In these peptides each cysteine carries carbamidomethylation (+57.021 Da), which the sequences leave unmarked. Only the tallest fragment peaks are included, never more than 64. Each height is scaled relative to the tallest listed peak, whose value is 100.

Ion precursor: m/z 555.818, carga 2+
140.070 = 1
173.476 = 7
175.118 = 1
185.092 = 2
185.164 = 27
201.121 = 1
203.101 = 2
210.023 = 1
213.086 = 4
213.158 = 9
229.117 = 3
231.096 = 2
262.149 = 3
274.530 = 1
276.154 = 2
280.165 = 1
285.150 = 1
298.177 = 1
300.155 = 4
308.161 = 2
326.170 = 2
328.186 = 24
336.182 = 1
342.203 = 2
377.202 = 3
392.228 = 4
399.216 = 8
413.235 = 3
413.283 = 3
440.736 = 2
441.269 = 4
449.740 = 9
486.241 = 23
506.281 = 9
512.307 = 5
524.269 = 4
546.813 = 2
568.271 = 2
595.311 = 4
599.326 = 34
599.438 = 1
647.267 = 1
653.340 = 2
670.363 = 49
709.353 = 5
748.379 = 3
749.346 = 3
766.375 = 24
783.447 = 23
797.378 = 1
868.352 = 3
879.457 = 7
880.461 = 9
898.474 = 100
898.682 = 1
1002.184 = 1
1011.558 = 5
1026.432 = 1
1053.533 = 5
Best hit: VIDLALSHSR, 99%
Mods: none
Explained intensity: 75%
Cleavages seen: 8 of 9
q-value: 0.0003
Species: Schizosaccharomyces japonicus
Neutral mass: 1109.621 Da
Residues the ladder does not order: S7-H8
Labelled peaks: y1+ (175.118); a2+ (185.164); internal LS (201.121); b2+ (213.158); internal ID (229.117); y2+ (262.149); internal DLA (300.155); b3+ (328.186); internal IDL (342.203); y7++ (392.228); y8-H2O++ (440.736); b4+ (441.269); y8++ (449.740); y4+ (486.241); y9++ (506.281); b5+ (512.307); p-H2O++ (546.813); y5+ (599.326); y6-NH3+ (653.340); y6+ (670.363); y7+ (783.447); y8-H2O+ (880.461); y8+ (898.474); y9+ (1011.558)
Probably mixed in: ETIGNAFTEK, 2+, precursor 555.28. Ions: b2+ (231.096); y2+ (276.154); y3+ (377.202); y4+ (524.269); y5+ (595.311); y6+ (709.353); y7+ (766.375); y8+ (879.457)

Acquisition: The sample analysed here came from Schizosaccharomyces japonicus. Sample conditions: material: vegetative cells; genotype: Pab2-TurboID fusion; treatment: bait: Pab2-TurboID proximity labeling; extract: streptavidin enrichment of biotinylated proteins. The digesting enzyme was trypsin. Recorded with HCD fragmentation (instrument: Orbitrap Fusion).